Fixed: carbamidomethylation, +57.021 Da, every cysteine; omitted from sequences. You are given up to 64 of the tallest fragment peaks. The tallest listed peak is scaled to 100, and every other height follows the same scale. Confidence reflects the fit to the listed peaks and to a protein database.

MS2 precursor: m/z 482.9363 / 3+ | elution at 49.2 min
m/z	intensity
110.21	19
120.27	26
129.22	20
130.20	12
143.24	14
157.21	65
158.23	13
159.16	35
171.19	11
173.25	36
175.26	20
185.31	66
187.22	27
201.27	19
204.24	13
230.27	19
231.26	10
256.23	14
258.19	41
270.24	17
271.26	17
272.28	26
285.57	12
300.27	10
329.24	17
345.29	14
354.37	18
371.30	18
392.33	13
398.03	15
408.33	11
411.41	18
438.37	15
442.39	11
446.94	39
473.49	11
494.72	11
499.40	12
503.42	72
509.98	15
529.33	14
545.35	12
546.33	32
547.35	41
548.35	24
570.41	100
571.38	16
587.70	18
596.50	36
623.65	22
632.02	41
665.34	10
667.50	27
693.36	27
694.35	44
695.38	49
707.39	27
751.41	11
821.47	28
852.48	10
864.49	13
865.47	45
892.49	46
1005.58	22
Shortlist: {"IAAWLANHPQVAR": 0.99}
Calculated monoisotopic mass: 1445.7892 Da; Error: -1.4 ppm; Bond coverage: 10 of 12; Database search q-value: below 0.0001; Observed mass: 1445.787 Da; Order taken from the database: P9-Q10, V11-A12
Fragment annotation: 110.21 (Imm-H) | 157.21 (a2+ or y1-H2O+) | 159.16 (Imm-W) | 173.25 (y3++) | 175.26 (y1+) | 185.31 (b2+) | 256.23 (b3+) | 345.29 (y3+) | 354.37 (y6++) | 411.41 (y7++) | 442.39 (b4+) | 446.94 (y8++) | 503.42 (y9++) | 570.41 (y5+) | 571.38 (y5+ isotope) | 596.50 (y10++) | 632.02 (y11++) | 667.50 (y12++) | 707.39 (y6+) | 821.47 (y7+) | 892.49 (y8+) | 1005.58 (y9+)

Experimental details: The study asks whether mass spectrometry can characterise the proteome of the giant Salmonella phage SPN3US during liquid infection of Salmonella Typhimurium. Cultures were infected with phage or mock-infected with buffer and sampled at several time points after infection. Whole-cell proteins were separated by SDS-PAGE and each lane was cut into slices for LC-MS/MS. Sample details: organism: Salmonella enterica serovar Typhimurium; material: cells; medium: M9CA medium with glucose. Cleaved with trypsin. MS/MS acquired on Orbitrap Fusion Lumos. Fragment masses are of low resolution, good to about 0.5 m/z.